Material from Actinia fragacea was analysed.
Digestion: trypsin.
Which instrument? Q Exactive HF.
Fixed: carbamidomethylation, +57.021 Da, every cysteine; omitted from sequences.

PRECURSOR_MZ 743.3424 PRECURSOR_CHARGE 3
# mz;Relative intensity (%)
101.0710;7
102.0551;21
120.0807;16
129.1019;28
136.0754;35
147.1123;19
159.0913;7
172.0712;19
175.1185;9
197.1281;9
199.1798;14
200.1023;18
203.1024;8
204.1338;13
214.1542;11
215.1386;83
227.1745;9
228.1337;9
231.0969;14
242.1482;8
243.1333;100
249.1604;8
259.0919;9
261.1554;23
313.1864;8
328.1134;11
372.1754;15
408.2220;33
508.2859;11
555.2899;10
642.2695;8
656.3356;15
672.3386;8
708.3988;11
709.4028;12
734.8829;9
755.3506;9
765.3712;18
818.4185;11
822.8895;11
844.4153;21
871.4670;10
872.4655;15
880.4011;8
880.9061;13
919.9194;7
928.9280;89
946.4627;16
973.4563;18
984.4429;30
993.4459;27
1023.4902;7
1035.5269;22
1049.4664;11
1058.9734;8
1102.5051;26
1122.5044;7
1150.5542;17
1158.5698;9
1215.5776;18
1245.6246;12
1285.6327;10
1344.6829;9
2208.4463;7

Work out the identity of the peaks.
b(2) = 243.1333 | y(17)^2 = 928.9280 | a(2) = 215.1386 | y(4) = 408.2220 | b(17)^2 = 984.4429 | y(1)-18 = 129.1019 | y(18)^2 = 993.4459 | y(10) = 1102.5051 | y(3) = 261.1554 | y(8) = 844.4153 | imm E = 102.0551 | y(1) = 147.1123 | y(14)^2 = 765.3712 | y(11) = 1215.5776 | y(9) = 973.4563 | imm F = 120.0807 | b(3) = 372.1754 | y(6) = 656.3356 | int(ET) = 231.0969 | y(16)^2+i = 880.9061 | y(2) = 204.1338 | y(15)^2 = 822.8895 | int(PDD) = 328.1134 | y(19)-17^2 = 1049.4664 | y(5) = 555.2899 | int(EE) = 259.0919 | y(16)^2 = 880.4011 | y(12)^2 = 672.3386 | int(PDDGEK) = 642.2695 | int(ET-28) = 203.1024 | y(17)-18^2 = 919.9194

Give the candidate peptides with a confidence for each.
LEEPDDGEKIEETSTFFGGK (prob. 0.90)

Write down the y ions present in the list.
y1, y2, y3, y4, y5, y6, y8, y9, y10, y11, y12, y14, y15, y16, y17 and y18.